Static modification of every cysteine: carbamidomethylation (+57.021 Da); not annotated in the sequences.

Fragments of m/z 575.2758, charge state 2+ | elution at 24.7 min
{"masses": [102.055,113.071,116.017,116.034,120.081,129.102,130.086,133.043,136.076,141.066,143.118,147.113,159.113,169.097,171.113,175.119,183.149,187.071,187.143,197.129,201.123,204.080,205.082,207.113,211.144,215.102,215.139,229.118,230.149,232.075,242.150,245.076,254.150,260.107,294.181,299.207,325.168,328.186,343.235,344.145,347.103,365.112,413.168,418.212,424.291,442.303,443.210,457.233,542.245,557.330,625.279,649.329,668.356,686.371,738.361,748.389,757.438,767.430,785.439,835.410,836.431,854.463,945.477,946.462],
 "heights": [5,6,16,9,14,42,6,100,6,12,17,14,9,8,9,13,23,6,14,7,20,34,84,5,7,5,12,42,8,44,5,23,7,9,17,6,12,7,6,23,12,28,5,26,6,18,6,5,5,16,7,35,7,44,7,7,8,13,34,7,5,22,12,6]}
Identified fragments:
mz,ion
205.08,y2 +AD
365.11,y3 +C
230.15,b2 +KT
343.24,b3 +L
442.30,b4 +V
557.33,b5 +D
686.37,b6 +E
785.44,b7 +V
945.48,b8 +C
116.03,y1-H2O
187.07,y2-H2O
347.10,y3-H2O
424.29,b4-H2O
668.36,b6-H2O
767.43,b7-H2O
328.19,int. LVD
344.15,int. VDE
443.21,int. VDEV
457.23,int. LVDE
102.06,imm(E)
133.04,imm(C(cam))
Proposed peptides:
1. KTLVDEVCAD (prob. 99%)
Mods: only the fixed ones; Theoretical neutral mass: 1148.5383 Da; Error: -1.1 ppm; Matched intensity: 43%; Specificity: one end was not made by the enzyme; Order not fixed by the main ion series: K1-T2, A9-D10

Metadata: Sample origin: Salmo salar. Experimental condition: material: blood serum. Cleaved with trypsin. Instrument and fragmentation method: Q Exactive, HCD.